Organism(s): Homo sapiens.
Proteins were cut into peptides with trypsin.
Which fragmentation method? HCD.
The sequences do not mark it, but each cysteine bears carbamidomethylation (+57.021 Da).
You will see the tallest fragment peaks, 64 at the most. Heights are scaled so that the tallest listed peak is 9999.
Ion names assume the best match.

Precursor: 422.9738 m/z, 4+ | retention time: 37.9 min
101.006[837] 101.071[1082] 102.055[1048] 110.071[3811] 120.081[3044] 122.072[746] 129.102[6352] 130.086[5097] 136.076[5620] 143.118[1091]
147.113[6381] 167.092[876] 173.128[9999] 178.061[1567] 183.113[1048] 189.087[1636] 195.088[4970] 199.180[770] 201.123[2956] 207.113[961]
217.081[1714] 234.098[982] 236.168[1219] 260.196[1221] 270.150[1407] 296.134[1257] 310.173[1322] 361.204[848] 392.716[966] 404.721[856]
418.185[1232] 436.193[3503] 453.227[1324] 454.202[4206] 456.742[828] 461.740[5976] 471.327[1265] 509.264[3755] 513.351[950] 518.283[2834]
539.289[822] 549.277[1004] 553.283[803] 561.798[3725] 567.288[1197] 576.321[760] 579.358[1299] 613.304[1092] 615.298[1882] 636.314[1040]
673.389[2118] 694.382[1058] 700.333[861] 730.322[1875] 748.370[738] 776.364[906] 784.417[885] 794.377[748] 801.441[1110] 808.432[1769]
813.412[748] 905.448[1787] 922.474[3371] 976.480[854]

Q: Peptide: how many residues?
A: 15 residues in total.

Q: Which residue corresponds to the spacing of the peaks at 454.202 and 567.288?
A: The gap comes to 113.086. The residue that fits is leucine or isoleucine (L/I), residue mass 113.084.

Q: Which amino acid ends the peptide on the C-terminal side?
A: Lysine, K.

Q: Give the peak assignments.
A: y1 = 147.11, y2 = 310.17, y4 = 579.36, y5 = 694.38, y6 = 808.43, y6 2+ = 404.72, y6 3+ = 270.15, y7 = 922.47, y7 2+ = 461.74, y8 2+ = 518.28, y9 2+ = 561.80, b2 = 195.09, b3 = 296.13, b5 = 454.20, b6 = 567.29, y1-H2O = 129.10, y1-NH3 = 130.09, y7-NH3 = 905.45, y7-NH3 2+ = 453.23, y9-NH3 2+ = 553.28, b5-H2O = 436.19, b6-H2O = 549.28, b7-H2O = 636.31, a2 = 167.09, a6 = 539.29, LS-CO internal = 173.13, LS-H2O internal = 183.11, LS internal = 201.12, immonium H = 110.07, immonium Y = 136.08

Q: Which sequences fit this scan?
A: GHTTGLSLNNDRLYK (0.99)

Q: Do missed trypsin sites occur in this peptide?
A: Total missed: 1 (after R12).